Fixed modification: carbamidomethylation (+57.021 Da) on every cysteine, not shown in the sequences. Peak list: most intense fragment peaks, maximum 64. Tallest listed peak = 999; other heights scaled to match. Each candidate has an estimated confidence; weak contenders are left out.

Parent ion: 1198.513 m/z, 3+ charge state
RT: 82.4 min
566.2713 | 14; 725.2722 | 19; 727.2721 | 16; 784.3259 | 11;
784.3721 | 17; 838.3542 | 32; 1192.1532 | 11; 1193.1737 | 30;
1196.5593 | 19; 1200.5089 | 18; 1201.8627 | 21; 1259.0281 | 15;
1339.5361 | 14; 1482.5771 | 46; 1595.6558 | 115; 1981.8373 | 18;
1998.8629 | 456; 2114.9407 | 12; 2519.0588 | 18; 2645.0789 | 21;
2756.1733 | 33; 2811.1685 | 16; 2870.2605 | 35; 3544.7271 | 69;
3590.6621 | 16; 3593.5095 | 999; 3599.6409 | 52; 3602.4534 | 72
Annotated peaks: y6 725.2722 | y7 +L 838.3542 | y17 1998.8629 | y21 2519.0588 | b6 566.2713 | b8 +AF 784.3721 | b13 1482.5771 | b14 +I 1595.6558 | b24 2756.1733 | y17-NH3 1981.8373 | parent 3593.5095
Candidates:
* SGHGQVAFMCYDEIPPSEMQSYQLLCMDGSR	low
Precursor neutral mass: 3592.517 Da

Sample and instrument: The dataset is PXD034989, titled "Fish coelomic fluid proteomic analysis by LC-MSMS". The digestion used trypsin. Spectrometer: timsTOF Pro.